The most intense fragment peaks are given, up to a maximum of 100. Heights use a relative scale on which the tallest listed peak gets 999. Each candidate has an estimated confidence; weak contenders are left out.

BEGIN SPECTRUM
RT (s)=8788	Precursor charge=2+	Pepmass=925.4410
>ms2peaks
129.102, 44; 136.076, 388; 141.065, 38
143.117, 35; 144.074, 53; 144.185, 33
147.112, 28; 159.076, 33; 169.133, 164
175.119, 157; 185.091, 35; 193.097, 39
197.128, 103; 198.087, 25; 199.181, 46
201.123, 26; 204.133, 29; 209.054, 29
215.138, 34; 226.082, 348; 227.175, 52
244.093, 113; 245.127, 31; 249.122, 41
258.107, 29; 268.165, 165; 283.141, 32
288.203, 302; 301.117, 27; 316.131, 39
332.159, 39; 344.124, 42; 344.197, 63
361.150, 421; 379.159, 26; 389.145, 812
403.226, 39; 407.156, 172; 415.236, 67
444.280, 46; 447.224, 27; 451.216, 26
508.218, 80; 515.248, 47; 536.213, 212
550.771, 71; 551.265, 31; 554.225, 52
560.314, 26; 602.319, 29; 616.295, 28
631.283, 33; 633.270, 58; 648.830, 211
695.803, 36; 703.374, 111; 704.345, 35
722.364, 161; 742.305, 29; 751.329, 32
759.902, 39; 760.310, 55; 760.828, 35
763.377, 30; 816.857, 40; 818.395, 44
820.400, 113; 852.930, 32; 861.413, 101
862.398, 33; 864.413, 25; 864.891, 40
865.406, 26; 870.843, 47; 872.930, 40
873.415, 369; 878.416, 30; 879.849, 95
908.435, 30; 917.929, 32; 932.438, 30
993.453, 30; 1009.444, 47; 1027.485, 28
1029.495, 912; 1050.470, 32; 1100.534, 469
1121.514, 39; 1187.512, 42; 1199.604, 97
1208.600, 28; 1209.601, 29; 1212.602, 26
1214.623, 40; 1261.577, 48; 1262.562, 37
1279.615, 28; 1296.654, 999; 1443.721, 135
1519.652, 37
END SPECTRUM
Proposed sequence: E[Carbamidomethyl]GYFPVAPNDTAQDIR (0.45); alternatively [Carbamidomethyl]-EGYFPVAPNDTAQDIR (0.15); alternatively anything else (0.40)
Precursor neutral mass: 1848.867 Da
Fragment assignments (top candidate):
175.119  y1
288.203  y2
403.226  y3
703.374  y6
818.395  y7
932.438  y8
1029.495  y9
515.248  y9^2
1100.534  y10
550.771  y10^2
1199.604  y11
1296.654  y12
648.830  y12^2
1443.721  y13
722.364  y13^2
244.093  b2
407.156  b3
554.225  b4
226.082  b2-H2O
389.145  b3-H2O
536.213  b4-H2O
633.270  b5-H2O
159.076  a1
379.159  a3
169.133  internal PV-CO
197.128  internal PV
245.127  internal FP
268.165  internal PVA
283.141  internal APN
344.197  internal FPV
415.236  internal FPVA
136.076  Y immonium

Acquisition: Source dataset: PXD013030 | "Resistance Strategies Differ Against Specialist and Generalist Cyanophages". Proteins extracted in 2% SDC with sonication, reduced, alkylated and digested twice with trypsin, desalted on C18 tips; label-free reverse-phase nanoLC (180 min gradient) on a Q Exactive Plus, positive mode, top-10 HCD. Conditions of this sample: organism: Synechococcus; treatment: cyanophage infection. Cleaved with trypsin. Spectra were acquired by HCD fragmentation.